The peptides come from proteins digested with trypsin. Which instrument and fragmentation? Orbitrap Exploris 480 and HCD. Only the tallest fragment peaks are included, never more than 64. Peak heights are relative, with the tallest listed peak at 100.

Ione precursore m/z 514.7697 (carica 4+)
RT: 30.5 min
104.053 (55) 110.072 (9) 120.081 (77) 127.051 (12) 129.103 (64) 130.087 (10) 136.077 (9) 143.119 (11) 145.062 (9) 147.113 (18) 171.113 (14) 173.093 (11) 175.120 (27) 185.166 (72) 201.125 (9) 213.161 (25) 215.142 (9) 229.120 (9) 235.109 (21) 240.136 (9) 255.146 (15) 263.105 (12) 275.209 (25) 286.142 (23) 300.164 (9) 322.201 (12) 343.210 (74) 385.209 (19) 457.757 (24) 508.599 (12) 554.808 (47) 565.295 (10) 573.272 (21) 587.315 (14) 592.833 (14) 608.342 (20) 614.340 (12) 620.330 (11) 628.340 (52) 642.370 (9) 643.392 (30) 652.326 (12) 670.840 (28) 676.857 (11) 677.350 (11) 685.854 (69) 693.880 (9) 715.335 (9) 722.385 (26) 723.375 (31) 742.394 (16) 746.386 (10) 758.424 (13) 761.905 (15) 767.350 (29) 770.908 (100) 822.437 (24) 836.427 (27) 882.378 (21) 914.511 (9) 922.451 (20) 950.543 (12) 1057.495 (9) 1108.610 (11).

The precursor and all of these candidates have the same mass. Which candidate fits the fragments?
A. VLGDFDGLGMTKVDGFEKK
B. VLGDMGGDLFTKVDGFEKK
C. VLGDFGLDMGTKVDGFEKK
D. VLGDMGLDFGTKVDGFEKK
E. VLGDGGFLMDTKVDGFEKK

Answer D: VLGDMGLDFGTKVDGFEKK. The counts of b and y ions that match are 12 for A, 13 for B, 13 for C, 16 for D and 10 for E.

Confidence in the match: 99%
What each peak is: 147.113 is y1+, 275.209 is y2+, 608.342 is y5+, 723.375 is y6+, 822.437 is y7+, 1108.610 is y10+, 554.808 is y10++, 628.340 is y11++, 685.854 is y12++, 742.394 is y13++, 770.908 is y14++, 836.427 is y15++, 922.451 is y17++, 213.161 is b2+, 385.209 is b4+, 573.272 is b6+, 129.103 is y1-H2O+, 130.087 is y1-NH3+, 761.905 is y14-H2O++, 185.166 is a2+, 143.119 is int(LG-CO), 171.113 is int(LG), 201.125 is int(LD-CO), 229.120 is int(LD), 235.109 is int(DF-CO), 263.105 is int(DF), 286.142 is int(LGD), 104.053 is immonium M, 120.081 is immonium F